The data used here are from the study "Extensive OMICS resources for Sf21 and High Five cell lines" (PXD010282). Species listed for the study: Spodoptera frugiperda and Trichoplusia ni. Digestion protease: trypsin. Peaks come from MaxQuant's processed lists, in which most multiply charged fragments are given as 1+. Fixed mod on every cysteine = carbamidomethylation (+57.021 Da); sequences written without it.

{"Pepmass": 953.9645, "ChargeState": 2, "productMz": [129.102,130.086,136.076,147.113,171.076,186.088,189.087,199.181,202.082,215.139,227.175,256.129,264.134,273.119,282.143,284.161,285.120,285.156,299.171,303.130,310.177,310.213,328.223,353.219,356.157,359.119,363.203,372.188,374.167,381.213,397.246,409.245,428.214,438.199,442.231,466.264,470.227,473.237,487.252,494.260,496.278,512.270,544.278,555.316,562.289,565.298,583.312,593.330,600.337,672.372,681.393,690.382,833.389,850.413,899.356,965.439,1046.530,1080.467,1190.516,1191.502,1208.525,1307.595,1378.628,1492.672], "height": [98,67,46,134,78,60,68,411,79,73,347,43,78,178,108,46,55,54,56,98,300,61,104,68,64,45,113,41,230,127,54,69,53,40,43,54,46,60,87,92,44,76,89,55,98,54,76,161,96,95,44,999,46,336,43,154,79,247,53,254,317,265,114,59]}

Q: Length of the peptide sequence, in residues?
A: Number of residues: 17.

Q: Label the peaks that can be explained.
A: {"147.113": "y1 +K", "310.177": "y2 +Y", "409.245": "y3 +V", "496.278": "y4 +S", "593.330": "y5 +P", "690.382": "y6 +P", "850.413": "y7 +C", "965.439": "y8 +D", "1080.467": "y9 +D", "1208.525": "y10 +Q", "1307.595": "y11 +V", "1378.628": "y12 +A", "1492.672": "y13 +N", "227.175": "b2 +LL", "328.223": "b3 +T", "600.337": "b6 +SNA", "129.102": "y1-H2O", "130.086": "y1-NH3", "672.372": "y6-H2O", "833.389": "y7-NH3", "1190.516": "y10-H2O", "1191.502": "y10-NH3", "310.213": "b3-H2O", "397.246": "b4-H2O", "512.270": "b5-NH3", "583.312": "b6-NH3", "681.393": "b7-H2O", "199.181": "a2", "171.076": "internal-TS-H2O", "186.088": "internal-NA", "189.087": "internal-TS", "202.082": "internal-SN", "215.139": "internal-LT", "264.134": "internal-PPS-H2O", "273.119": "internal-SNA", "282.143": "internal-PPS", "284.161": "internal-PSV", "285.120": "internal-TSN-H2O", "285.156": "internal-NAV", "299.171": "internal-AVQ", "303.130": "internal-TSN", "359.119": "internal-QDD", "372.188": "internal-SNAV", "374.167": "internal-TSNA", "381.213": "internal-PPSV", "544.278": "internal-PPSVY", "136.076": "immonium Y"}

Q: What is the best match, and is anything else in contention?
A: {"LLTSNAVQDDCPPSVYK": "99%"}

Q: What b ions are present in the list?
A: b2, b3 and b6.